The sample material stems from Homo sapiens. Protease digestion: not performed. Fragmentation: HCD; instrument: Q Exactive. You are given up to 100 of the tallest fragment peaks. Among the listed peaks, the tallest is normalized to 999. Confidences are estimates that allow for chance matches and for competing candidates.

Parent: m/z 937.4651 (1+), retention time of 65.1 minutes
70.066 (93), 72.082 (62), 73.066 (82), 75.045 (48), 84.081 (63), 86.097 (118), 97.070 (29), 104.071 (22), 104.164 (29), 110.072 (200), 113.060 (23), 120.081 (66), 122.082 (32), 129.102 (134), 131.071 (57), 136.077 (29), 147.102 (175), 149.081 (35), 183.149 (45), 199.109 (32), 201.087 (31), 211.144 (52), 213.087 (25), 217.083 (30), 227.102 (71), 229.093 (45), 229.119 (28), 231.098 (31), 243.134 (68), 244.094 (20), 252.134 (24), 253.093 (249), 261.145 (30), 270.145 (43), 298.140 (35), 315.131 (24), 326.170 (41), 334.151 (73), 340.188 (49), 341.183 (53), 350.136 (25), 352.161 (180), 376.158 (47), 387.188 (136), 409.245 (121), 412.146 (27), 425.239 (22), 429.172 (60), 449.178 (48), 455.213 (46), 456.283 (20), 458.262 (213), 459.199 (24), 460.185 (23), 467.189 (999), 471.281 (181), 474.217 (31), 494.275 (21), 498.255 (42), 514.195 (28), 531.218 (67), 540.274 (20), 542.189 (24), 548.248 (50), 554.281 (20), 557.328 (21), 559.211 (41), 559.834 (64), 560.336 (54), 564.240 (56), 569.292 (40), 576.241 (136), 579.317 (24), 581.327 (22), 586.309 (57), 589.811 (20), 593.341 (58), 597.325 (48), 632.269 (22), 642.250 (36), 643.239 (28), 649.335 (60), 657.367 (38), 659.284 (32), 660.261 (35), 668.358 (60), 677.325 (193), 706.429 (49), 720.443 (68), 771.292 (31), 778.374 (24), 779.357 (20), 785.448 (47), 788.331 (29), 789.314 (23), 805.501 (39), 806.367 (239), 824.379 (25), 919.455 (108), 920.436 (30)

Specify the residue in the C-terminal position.
L/I, that is, leucine or isoleucine.

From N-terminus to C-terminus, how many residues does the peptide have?
Peptide length = 8 residues.

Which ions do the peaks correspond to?
mz,ion
261.145,y2
471.281,y4
586.309,y5
253.093,b2
352.161,b3
467.189,b4
564.240,b5
677.325,b6
806.367,b7
243.134,y2-18
449.178,b4-18
649.335,a6
778.374,a7
919.455,prec-18
920.436,prec-17
183.149,int PI-28
211.144,int PI
213.087,int DP
326.170,int DPI
340.188,int PIE
425.239,int VDPI
455.213,int DPIE
70.066,P immonium
72.082,V immonium
86.097,L/I immonium
110.072,H immonium

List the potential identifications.
HDVDPIEL (0.99)

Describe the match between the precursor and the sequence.
The calculated value is m/z 937.4625, and the resulting error is +2.7 ppm.